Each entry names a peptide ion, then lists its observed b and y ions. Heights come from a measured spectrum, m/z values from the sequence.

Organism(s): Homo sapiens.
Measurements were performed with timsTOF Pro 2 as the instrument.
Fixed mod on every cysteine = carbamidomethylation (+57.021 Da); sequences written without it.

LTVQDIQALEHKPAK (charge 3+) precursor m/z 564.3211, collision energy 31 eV
215.14	42	b2
315.20	63	y3
443.30	41	y4
447.26	83	y8(2+)
511.29	85	y9(2+)
557.29	49	b5
567.84	51	y10(2+)
580.36	54	y5
625.35	89	y11(2+)
689.38	100	y12(2+)
709.40	48	y6
738.91	37	y13(2+)
789.44	53	y14(2+)
822.48	56	y7
869.47	36	b8
893.52	44	y8
1021.58	67	y9
1134.66	73	y10
1248.66	38	b11
1249.69	70	y11
1377.75	35	y12

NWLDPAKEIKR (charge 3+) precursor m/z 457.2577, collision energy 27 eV
301.13	3	b2
303.21	21	y2
337.22	32	y5(2+)
372.74	33	y6(2+)
414.21	20	b3
416.30	20	y3
421.27	100	y7(2+)
478.78	30	y8(2+)
529.24	30	b4
535.32	57	y9(2+)
545.34	25	y4
626.29	8	b5
628.36	22	y10(2+)
673.44	32	y5
744.47	32	y6
841.53	35	y7
1069.64	20	y9

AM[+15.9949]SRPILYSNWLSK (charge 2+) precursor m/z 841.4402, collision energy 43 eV
347.23	100	y3
533.31	70	y4
672.35	93	b6
734.38	56	y6
785.43	53	b7
897.45	9	y7
948.50	40	b8
1010.53	57	y8
1149.57	45	b10
1220.67	43	y10
1448.74	70	b12
1535.77	41	b13

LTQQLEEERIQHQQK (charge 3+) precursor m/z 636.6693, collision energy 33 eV
343.20	38	b3
403.23	56	y3
471.26	15	b4
533.79	62	y8(2+)
540.29	60	y4
598.31	43	y9(2+)
662.83	100	y10(2+)
668.35	58	y5
684.86	89	b11(2+)
719.38	85	y11(2+)
783.41	43	y12(2+)
847.43	78	y13(2+)
897.96	76	y14(2+)
1195.62	29	y9

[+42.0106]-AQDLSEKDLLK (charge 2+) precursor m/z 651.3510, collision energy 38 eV
260.20	61	y2
357.14	56	b3
373.28	67	y3
470.22	84	b4
488.31	46	y4
557.26	59	b5
616.40	52	y5
686.30	36	b6
745.45	100	y6
832.48	32	y7
929.42	48	b8
945.56	30	y8
1042.51	30	b9
1060.59	77	y9
1155.59	46	b10
1188.65	34	y10

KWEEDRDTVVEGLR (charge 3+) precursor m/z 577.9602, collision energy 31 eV
345.22	44	y3
474.27	27	y4
573.27	34	b4
573.34	29	y5
580.27	33	b9(2+)
580.31	91	y10(2+)
644.83	69	y11(2+)
672.40	28	y6
688.29	32	b5
709.35	40	y12(2+)
722.84	41	b12(2+)
773.45	34	y7
802.39	100	y13(2+)
888.48	37	y8
1060.47	46	b8

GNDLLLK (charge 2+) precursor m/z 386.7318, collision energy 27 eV
260.20	100	y2
287.10	86	b3
373.28	70	y3
486.36	99	y4
601.39	64	y5

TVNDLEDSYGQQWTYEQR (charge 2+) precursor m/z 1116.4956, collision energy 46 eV
303.18	85	y2
432.22	63	y3
543.28	83	b5
595.28	79	y4
672.32	56	b6
696.33	100	y5
787.35	66	b7
874.38	45	b8
882.41	96	y6
1010.47	34	y7
1037.44	68	b9
1094.46	40	b10
1138.53	43	y8
1195.55	80	y9
1222.52	50	b11
1350.58	59	b12
1358.61	31	y10
1445.64	44	y11
1536.66	55	b13
1560.67	37	y12
1689.71	78	y13

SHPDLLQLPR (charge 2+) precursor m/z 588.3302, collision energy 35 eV
225.10	30	b2
272.17	19	y2
385.26	28	y3
437.18	43	b4
513.31	32	y4
626.40	44	y5
663.35	24	b6
739.48	34	y6
791.40	34	b7
854.51	66	y7
904.49	29	b8
951.56	100	y8

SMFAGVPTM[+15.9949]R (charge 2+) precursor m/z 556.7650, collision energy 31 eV
219.08	39	b2
366.15	64	b3
437.19	30	b4
520.25	100	y4
593.28	45	b6
619.32	52	y5
676.34	48	y6
747.38	28	y7
894.45	33	y8
938.41	6	b9

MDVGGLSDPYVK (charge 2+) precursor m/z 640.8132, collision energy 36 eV
346.14	40	b3
403.16	46	b4
409.24	40	y3
506.30	90	y4
573.27	41	b6
621.32	68	y5
708.36	41	y6
775.33	55	b8
821.44	39	y7
878.46	43	y8
935.48	100	y9
1034.55	44	y10
1149.58	50	y11

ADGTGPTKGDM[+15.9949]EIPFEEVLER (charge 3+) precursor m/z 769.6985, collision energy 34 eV
345.14	19	b4
402.16	35	b5
417.25	31	y3
509.76	76	y8(2+)
524.22	36	b11(2+)
588.75	58	b12(2+)
645.29	37	b13(2+)
645.36	13	y5
693.81	36	b14(2+)
774.40	22	y6
831.87	38	b16(2+)
854.42	35	y14(2+)
900.41	13	b10
921.47	38	y7
981.98	58	y17(2+)
1018.52	100	y8
1061.01	22	y19(2+)
1118.53	41	y20(2+)
1131.60	13	y9
1176.48	26	b12
1289.57	38	b13

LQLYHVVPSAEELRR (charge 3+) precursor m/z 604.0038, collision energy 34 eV
242.15	72	b2
355.23	65	b3
444.30	98	y3
479.26	84	y8(2+)
519.29	40	b9(2+)
528.79	100	y9(2+)
573.35	37	y4
578.33	83	y10(2+)
646.86	96	y11(2+)
655.36	44	b5
728.39	65	y12(2+)
740.40	64	b13(2+)
773.43	49	y6
784.93	68	y13(2+)
818.45	15	b14(2+)
848.96	60	y14(2+)
860.46	7	y7
957.51	91	y8
1056.58	62	y9
1155.65	40	y10

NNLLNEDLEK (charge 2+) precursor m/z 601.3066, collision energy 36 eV
504.27	59	y4
633.31	100	y5
747.35	93	y6
813.37	56	b7
860.44	45	y7
973.52	63	y8